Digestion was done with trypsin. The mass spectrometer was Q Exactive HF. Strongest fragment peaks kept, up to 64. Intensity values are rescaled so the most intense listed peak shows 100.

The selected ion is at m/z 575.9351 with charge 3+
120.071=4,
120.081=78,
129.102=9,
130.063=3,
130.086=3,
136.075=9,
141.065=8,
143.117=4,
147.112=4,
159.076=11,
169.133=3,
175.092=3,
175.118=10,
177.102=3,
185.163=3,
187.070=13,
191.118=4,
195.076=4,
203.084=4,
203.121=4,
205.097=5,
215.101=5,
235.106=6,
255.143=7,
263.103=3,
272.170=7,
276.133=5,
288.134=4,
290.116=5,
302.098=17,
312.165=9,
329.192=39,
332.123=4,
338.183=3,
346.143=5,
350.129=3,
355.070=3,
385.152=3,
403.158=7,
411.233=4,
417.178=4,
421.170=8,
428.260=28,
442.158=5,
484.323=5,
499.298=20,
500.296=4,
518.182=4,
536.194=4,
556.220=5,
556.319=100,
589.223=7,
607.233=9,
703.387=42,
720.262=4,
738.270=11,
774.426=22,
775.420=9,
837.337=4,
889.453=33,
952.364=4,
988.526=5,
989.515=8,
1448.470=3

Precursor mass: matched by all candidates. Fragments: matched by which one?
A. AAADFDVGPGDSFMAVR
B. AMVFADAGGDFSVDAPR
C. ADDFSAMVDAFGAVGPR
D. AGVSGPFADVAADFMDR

C - ADDFSAMVDAFGAVGPR.

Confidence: confident
Annotation:
- y6, 556.319
- F immonium, 120.081
- y7, 703.387
- y3, 329.192
- y9, 889.453
- y4, 428.260
- y8, 774.426
- y5, 499.298
- b3, 302.098
- b2, 187.070
- a2, 159.076
- b7, 738.270
- y1, 175.118
- b6, 607.233
- y3-NH3, 312.165
- internal DFSA, 421.170
- y2-NH3, 255.143
- b6-H2O, 589.223
- y2, 272.170
- internal FS, 235.106
- y10, 988.526
- internal VD, 215.101
- internal MVD, 346.143
- internal FG, 205.097
- internal SAM, 290.116
- internal AFG, 276.133
- b9, 952.364
- b8, 837.337
- internal AM, 203.084
- b5, 536.194
- b5-H2O, 518.182
- internal AMVD, 417.178
- b7-H2O, 720.262
- y4-NH3, 411.233
- internal DF, 263.103
- internal FG-CO, 177.102